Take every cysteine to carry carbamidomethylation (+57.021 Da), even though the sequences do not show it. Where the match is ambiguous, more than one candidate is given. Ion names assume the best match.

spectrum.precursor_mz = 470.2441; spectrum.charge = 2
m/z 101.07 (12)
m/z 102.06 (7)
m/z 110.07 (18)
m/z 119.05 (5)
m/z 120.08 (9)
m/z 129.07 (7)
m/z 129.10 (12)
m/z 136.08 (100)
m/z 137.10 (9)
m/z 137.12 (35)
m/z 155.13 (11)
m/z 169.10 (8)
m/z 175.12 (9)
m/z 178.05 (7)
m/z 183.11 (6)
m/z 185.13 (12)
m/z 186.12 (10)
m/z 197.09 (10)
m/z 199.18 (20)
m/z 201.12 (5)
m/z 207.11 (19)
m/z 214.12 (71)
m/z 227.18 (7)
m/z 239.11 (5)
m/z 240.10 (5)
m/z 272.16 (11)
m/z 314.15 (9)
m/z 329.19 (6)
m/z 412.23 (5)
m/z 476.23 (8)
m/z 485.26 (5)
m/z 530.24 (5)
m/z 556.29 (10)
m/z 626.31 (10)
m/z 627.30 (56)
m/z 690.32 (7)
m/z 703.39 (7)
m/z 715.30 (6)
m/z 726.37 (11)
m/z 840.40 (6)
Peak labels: 102.06 is imm(E), 185.13 is y1, 186.12 is a2, 197.09 is b2-NH3, 214.12 is b2, 272.16 is y2, 314.15 is y5 2+, 530.24 is y4, 627.30 is y5, 726.37 is y6
Candidates, best first:
1) VNVPEESR[Label:13C(6)15N(4)] (confidence 0.99)
Modified residues: a heavy SILAC label on R8
Molecular formula: C32[13C]6H64N8[15N]4O15
Monoisotopic mass: 938.4697 Da
Precursor mass error: +4.2 ppm
Explained intensity: 35%
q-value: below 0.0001
Observed mass: 938.474 Da
Order not fixed by the main ion series: V1-N2

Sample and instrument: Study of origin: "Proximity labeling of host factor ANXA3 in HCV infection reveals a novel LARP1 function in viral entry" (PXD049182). Protein cleavage by trypsin. The measurements used Q Exactive as the mass spectrometer and HCD for fragmentation.